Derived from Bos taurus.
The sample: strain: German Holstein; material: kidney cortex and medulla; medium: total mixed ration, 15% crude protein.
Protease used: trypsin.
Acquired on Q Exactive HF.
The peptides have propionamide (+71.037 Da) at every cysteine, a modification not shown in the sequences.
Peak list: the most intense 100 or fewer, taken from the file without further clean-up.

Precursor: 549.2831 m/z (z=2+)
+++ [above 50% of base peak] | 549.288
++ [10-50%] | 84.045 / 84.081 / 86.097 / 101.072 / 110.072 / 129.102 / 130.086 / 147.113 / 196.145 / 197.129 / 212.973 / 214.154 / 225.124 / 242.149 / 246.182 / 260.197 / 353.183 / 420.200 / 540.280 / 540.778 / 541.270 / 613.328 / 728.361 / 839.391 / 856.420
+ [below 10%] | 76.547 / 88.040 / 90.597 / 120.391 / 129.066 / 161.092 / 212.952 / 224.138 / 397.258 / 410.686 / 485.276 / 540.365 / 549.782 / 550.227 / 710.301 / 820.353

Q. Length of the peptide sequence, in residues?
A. Residue count: 9.

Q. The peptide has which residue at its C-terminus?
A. Residue: lysine (K).

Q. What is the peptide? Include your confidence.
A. QIQDSEHIK
ID confidence: very strong
Lower-ranked matches: n/a

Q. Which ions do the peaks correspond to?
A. y(1) 147.113; y(2) 260.197; y(3) 397.258; y(5) 613.328; y(6) 728.361; y(7) 856.420; b(2) 242.149; y(1)-H2O 129.102; y(1)-NH3 130.086; y(7)-NH3 839.391; y(7)-NH3 2+ 420.200; b(2)-H2O 224.138; b(2)-NH3 225.124; b(3)-NH3 353.183; b(7)-H2O 820.353; b(7)-H2O 2+ 410.686; a(1) 101.072; a(2) 214.154; precursor-H2O 2+ 540.280; precursor 2+ 549.288; imm. E-H2O 84.045; imm. K-NH3 84.081; imm. L/I 86.097; imm. D 88.040; imm. H 110.072; precursor-H2O 2+ 13C 540.778

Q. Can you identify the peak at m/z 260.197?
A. What appears at m/z 260.197 is y(2), namely the last 2 residues (IK), charge 1+.

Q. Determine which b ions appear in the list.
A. b2.

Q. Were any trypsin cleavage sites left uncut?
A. None present.

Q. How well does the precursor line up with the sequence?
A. m/z calculated: 549.2829. Resulting error: +0.3 ppm.